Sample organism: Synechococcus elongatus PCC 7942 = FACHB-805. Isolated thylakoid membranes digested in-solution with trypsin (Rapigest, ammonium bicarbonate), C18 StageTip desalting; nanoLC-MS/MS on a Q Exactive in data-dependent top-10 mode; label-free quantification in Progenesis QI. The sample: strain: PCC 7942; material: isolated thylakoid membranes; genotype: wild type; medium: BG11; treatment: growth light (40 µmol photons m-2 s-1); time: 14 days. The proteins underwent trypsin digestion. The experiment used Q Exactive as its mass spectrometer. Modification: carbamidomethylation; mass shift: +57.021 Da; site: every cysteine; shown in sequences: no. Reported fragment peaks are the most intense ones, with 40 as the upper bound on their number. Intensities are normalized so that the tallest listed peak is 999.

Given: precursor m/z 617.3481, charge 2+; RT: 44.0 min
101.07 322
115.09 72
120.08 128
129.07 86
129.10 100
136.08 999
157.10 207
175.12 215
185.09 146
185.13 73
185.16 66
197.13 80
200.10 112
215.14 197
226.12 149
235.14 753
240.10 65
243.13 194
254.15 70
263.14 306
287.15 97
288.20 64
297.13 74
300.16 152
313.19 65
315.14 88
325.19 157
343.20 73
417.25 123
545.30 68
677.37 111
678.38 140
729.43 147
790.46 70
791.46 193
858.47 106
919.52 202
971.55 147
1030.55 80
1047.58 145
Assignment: YVLELAQAQAK
Confidence: 0.99
Elemental formula: C56H92N14O17; Calculated mass: 1232.6765 Da; Share of listed intensity explained: 56%; Backbone bonds with an ion: 5 of 10; Neutral mass: 1232.682 Da; Order not fixed by the main ion series: Y1-V2, L5-A6, A8-K11
Annotated peaks: immonium Q at 101.07, y1-H2O at 129.10, immonium Y at 136.08, internal LA at 185.13, internal AQ at 200.10, internal LE-CO at 215.14, a2 at 235.14, internal LE at 243.13, b2 at 263.14, internal LAQ at 313.19, y4 at 417.25, y5 at 545.30, y7 at 729.43, y8 at 858.47, y9 at 971.55